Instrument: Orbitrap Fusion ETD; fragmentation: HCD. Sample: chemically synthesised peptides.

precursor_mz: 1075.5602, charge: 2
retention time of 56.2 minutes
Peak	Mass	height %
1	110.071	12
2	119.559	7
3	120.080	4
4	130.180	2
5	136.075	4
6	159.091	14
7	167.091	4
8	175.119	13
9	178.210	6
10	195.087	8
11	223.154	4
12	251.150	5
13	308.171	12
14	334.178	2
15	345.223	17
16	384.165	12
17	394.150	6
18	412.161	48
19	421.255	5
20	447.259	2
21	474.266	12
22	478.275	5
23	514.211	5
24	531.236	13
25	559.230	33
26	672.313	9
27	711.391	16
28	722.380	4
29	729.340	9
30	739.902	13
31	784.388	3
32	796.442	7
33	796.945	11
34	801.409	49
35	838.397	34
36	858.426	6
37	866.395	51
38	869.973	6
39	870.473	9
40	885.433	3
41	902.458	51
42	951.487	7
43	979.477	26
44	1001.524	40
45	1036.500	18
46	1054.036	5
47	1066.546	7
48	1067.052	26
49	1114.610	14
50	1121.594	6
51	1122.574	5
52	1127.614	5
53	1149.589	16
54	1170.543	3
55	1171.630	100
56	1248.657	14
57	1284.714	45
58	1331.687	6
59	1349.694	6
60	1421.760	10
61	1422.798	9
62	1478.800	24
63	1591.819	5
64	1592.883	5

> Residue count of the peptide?
Number of residues: 19.

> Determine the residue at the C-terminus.
R = arginine.

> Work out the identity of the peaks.
175.12 is y1 | 345.22 is y3 | 474.27 is y4 | 801.41 is y7 | 902.46 is y8 | 1001.52 is y9 | 1114.61 is y10 | 1171.63 is y11 | 1284.71 is y12 | 1421.76 is y13 | 711.39 is y13(2+) | 1478.80 is y14 | 739.90 is y14(2+) | 796.44 is y15(2+) | 869.97 is y16(2+) | 412.16 is b3 | 559.23 is b4 | 672.31 is b5 | 729.34 is b6 | 866.40 is b7 | 979.48 is b8 | 1036.50 is b9 | 1149.59 is b10 | 1248.66 is b11 | 1349.69 is b12 | 784.39 is y7-NH3 | 885.43 is y8-NH3 | 394.15 is b3-H2O | 1331.69 is b12-H2O | 384.17 is a3 | 531.24 is a4 | 838.40 is a7 | 951.49 is a8 | 1121.59 is a10 | 1066.55 is prec-H2O(2+) | 167.09 is internal-GH-CO | 195.09 is internal-GH | 223.15 is internal-HL-CO | 251.15 is internal-HL | 308.17 is internal-LGH | 421.26 is internal-LGHL | 514.21 is internal-PTEEG | 110.07 is H immonium | 120.08 is F immonium | 159.09 is W immonium | 796.95 is y15(2+) isotope | 870.47 is y16(2+) isotope

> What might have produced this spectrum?
(pyro)-QNWFLGHLGLVTPTEEGLR
Confidence in the match: very strong

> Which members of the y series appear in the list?
y1, y3, y4, y7, y8, y9, y10, y11, y12, y13, y14, y15 and y16.

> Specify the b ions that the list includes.
b3, b4, b5, b6, b7, b8, b9, b10, b11 and b12.

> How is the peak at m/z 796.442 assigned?
m/z 796.442, ion y15(2+), the last 15 residues (LGHLGLVTPTEEGLR), charge 2+.

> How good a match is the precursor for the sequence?
We calculate m/z 1075.5551, so the error is +4.7 ppm.